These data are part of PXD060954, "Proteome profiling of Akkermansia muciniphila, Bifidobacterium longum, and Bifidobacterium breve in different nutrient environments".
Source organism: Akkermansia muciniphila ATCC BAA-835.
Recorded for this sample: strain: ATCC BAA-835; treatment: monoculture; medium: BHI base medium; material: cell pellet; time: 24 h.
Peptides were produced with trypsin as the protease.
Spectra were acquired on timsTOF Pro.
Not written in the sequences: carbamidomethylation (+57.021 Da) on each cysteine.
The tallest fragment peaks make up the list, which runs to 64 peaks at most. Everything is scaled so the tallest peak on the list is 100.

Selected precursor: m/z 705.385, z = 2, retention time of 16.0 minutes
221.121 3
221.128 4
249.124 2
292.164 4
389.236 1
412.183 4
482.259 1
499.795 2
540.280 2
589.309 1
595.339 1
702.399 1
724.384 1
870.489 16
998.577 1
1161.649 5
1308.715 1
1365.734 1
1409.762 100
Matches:
* TFYKPALAELEK (99%)
Matched intensity: 94%; Cleavages seen: 7 of 11; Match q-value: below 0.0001; Species: Akkermansia muciniphila; Precursor neutral mass: 1408.755 Da
What each peak is: a2 = 221.128, b2 = 249.124, y3 = 389.236, b3 = 412.183, internal PALAE = 482.259, y9 2+ = 499.795, b4 = 540.280, y5 = 589.309, internal PALAEL = 595.339, y6 = 702.399, y8 = 870.489, y9 = 998.577, y10 = 1161.649, y11 = 1308.715, precursor = 1409.762